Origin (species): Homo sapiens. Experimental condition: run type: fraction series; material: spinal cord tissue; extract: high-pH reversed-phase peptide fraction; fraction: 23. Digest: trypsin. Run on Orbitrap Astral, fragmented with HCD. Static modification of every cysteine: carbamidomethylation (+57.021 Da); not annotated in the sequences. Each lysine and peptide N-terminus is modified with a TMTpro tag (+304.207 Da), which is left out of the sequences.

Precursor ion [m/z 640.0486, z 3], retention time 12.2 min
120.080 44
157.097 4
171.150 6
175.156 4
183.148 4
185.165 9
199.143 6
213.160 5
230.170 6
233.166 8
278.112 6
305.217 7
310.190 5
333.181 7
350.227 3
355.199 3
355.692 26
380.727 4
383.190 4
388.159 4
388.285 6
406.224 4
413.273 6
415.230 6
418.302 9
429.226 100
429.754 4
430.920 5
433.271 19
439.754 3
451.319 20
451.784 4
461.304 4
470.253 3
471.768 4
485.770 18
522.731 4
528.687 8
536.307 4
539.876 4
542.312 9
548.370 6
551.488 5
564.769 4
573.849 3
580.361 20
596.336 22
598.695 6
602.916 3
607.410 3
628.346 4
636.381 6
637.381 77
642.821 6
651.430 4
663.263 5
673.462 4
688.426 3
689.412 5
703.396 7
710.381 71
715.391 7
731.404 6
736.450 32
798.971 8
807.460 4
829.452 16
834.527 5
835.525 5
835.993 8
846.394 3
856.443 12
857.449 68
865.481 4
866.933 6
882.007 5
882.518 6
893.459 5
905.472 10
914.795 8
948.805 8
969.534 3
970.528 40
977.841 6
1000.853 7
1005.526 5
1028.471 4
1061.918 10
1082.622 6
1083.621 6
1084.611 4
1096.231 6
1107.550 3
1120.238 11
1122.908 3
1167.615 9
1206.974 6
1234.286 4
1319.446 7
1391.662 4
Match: QYNFILVVGEK
ID confidence: 99%
Mods: only the fixed ones | Formula: C78[13C]14H146N16[15N]4O23 | Mass error: +1.0 ppm | Explained intensity: 46% | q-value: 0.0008 | Peptide ends: one end was not made by the enzyme | Order not shown by the fragments: none
Peaks accounted for: 451.319 -> y1, 580.361 -> y2, 637.381 -> y3, 736.450 -> y4, 835.525 -> y5, 433.271 -> b1, 596.336 -> b2, 710.381 -> b3, 857.449 -> b4, 970.528 -> b5, 1083.621 -> b6, 310.190 -> y3-H2O++, 829.452 -> a4, 157.097 -> internal VG, 171.150 -> internal VV-CO, 185.165 -> internal LV-CO, 199.143 -> internal VV, 213.160 -> internal LV, 278.112 -> internal YN, 120.080 -> imm. F